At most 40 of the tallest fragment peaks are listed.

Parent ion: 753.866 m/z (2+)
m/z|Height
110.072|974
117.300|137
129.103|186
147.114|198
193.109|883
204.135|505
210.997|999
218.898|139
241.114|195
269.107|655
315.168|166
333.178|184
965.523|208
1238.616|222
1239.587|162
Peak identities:
* 110.07 = imm H
* 269.11 = b2
* 204.14 = y2
* 1238.62 = y11
* 965.52 = y8
* 147.11 = y1
* 241.11 = a2
* 129.10 = y1-H2O
* 333.18 = y3
* 315.17 = y3-H2O
Leading candidate: HMGTDYKVEIEGK - 90%
Chemical formula: C65H103N17O22S
Backbone bonds with an ion: 5 of 12
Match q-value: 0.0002
Precursor neutral mass: 1505.717 Da
Order taken from the database: H1-M2, G3-D5, Y6-I10

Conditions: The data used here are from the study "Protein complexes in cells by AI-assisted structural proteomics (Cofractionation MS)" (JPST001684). Material from Bacillus subtilis subsp. subtilis str. 168 was analysed. Peptides were generated by digestion with trypsin. These spectra were measured on Q Exactive.